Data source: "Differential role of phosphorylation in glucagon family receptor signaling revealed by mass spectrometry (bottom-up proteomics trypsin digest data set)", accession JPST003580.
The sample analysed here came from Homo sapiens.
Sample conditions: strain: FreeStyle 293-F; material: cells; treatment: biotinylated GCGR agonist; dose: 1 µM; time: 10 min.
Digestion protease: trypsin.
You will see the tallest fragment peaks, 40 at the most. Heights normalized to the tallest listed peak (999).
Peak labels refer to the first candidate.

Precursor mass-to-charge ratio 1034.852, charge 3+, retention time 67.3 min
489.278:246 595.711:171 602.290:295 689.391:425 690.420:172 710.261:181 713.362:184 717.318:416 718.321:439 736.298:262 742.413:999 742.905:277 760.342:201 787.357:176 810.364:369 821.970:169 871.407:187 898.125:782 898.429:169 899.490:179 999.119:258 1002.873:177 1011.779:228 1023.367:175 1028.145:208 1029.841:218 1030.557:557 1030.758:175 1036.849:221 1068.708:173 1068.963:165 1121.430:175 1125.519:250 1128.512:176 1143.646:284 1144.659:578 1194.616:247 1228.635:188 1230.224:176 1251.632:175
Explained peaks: 489.278: y4, 689.391: y6, 1030.557: y9, 1143.646: y10, 742.413: y14++, 602.290: b5, 717.318: b6, 899.490: y8-NH3
Proposed peptide: [Carbamidomethyl]-GYPNIDPETDPYVTPGSVINNLSINTVR
Match probability: 40%